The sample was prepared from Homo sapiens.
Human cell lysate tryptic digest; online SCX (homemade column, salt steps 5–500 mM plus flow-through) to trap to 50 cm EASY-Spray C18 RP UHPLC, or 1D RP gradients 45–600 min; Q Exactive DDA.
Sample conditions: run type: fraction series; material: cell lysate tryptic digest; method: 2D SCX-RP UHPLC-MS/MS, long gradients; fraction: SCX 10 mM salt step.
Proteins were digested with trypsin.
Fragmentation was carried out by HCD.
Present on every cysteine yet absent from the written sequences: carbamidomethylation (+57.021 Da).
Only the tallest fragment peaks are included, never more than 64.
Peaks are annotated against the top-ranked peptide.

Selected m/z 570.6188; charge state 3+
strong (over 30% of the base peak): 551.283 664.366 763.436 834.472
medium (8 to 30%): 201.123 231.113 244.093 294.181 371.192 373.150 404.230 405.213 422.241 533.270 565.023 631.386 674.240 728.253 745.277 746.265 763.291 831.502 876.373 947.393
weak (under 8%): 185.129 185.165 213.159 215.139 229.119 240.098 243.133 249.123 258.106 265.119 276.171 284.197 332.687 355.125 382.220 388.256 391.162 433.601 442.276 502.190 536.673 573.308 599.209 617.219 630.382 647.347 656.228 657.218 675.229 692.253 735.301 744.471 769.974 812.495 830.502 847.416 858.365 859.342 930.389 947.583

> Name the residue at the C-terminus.
Lysine (K).

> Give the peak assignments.
y2+ 294.181 | y3+ 422.241 | y4+ 551.283 | y5+ 664.366 | y5++ 332.687 | y6+ 763.436 | y6++ 382.220 | y7+ 834.472 | b3+ 391.162 | b6+ 692.253 | b7+ 763.291 | b8+ 876.373 | y2-H2O+ 276.171 | y3-H2O+ 404.230 | y3-NH3+ 405.213 | y4-H2O+ 533.270 | b3-H2O+ 373.150 | b4-H2O+ 502.190 | b5-H2O+ 617.219 | b6-H2O+ 674.240 | b6-NH3+ 675.229 | b7-H2O+ 745.277 | b7-NH3+ 746.265 | b8-H2O+ 858.365 | b8-NH3+ 859.342 | b9-NH3+ 930.389 | a2+ 249.123 | internal AL 185.129 | internal VL-CO 185.165 | internal VL 213.159 | internal LQ[+0.9840]-CO 215.139 | internal LQ[+0.9840] 243.133 | internal NE 244.093 | internal LAV 284.197 | internal LQ[+0.9840]Q 371.192

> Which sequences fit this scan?
- EFNEDGALAVLQ[+0.9840]QFK: firm, 99%

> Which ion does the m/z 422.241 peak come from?
What appears at m/z 422.241 is y3+, namely the last 3 residues (QFK), charge 1+.

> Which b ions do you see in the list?
b3, b6, b7 and b8.

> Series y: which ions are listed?
y2, y3, y4, y5, y6 and y7.

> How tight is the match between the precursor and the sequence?
Compared with the calculated m/z (570.6175), the error amounts to +2.2 ppm.